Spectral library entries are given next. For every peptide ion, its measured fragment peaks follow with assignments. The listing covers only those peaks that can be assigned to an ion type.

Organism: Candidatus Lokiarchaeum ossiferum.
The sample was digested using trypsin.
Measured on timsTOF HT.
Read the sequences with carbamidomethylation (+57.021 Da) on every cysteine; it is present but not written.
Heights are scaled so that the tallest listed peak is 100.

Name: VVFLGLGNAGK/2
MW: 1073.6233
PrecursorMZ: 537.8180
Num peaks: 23
199.1480 2 b2
233.1660 4 int(FL-28)
261.1592 4 int(FL)
318.1783 5 int(FLG)
346.2091 11 b3
365.2138 5 y8^2+
389.2133 5 y4
417.2508 2 int(VFLG)
431.2987 2 a4
438.7540 2 y9^2+
439.2550 2 y9^2+ iso1
446.2347 18 y5
459.2881 2 b4
488.2864 2 y10^2+
516.3184 3 b5
559.3197 19 y6
599.3121 3 y7-17
616.3411 100 y7
712.3958 2 y8-17
729.4248 54 y8
859.4688 5 y9-17
876.4925 92 y9
975.5688 6 y10
Reliability: 99%

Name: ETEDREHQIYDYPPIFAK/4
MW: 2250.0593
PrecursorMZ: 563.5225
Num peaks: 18
358.2118 19 int(PIF)
365.2185 22 y3
429.2485 10 int(PIFA)
504.7112 12 b8-17^2+
513.2207 23 b8^2+
569.7629 11 b9^2+
575.3502 52 y5
651.2956 16 b10^2+
672.4097 15 y6
699.8000 12 b11-18^2+
700.2979 14 b11-17^2+
700.7985 14 b11-17^2+ iso1
708.8101 100 b11^2+
742.3047 12 b6-18
746.3874 19 y12^2+
790.3407 24 b12^2+
879.3527 10 b7-18
897.3776 18 b7
Reliability: 99%

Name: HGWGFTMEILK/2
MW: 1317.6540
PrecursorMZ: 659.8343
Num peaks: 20
353.1725 13 a3
373.2796 22 y3
381.1640 28 b3
400.1738 12 b7-18^2+
438.1855 13 b4
473.6963 30 b8^2+
554.2834 14 y9-17^2+
585.2529 33 b5
586.7747 20 b10^2+
591.3104 17 y10^2+
650.8294 100 precursor-18^2+
686.3075 15 b6
881.4639 33 y7
938.5079 31 y8
946.3844 95 b8
1041.4531 20 b9-18
1059.4673 65 b9
1060.4768 74 b9 iso1
1124.5713 47 y9
1181.5973 60 y10
Reliability: 99%

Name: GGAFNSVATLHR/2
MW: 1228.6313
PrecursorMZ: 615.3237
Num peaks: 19
312.1731 33 y2
425.2594 9 y3
430.1711 19 b5-17
449.2495 5 y8^2+
513.7759 12 y9-18^2+
522.7841 23 y9^2+
526.3036 39 y4
528.2640 5 b11^2+
558.3026 10 y10^2+
597.3459 100 y5
606.3123 13 precursor-18^2+
606.8059 15 precursor-17^2+
696.4160 52 y6
765.4443 5 y7-18
783.4470 83 y7
880.4604 14 y8-17
897.4903 79 y8
1044.5647 10 y9
1055.5332 6 b11
Reliability: 99%

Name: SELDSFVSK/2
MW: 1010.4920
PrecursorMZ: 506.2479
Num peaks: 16
217.0780 5 b2
330.1643 6 b3
333.2093 5 y3
449.2027 10 int(DSFV)
462.2732 3 y4-18
463.2165 3 int(LDSF)
480.2828 13 y4
514.2203 3 b5-18
567.3122 21 y5
664.3358 3 y6-18
665.3218 3 y6-17
682.3405 65 y6
777.4241 4 y7-18
795.4252 100 y7
906.4526 11 y8-18
924.4721 6 y8
Reliability: 99%

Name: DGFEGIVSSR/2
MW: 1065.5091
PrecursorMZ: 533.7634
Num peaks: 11
349.1784 16 y3
447.7371 11 y8^2+
448.2492 34 y4
467.2401 7 y9-18^2+
506.1875 11 b5
525.2431 12 precursor-17^2+
561.3379 30 y5
618.3570 100 y6
747.3987 76 y7
787.3680 5 b8-18
894.4753 6 y8
Reliability: 99%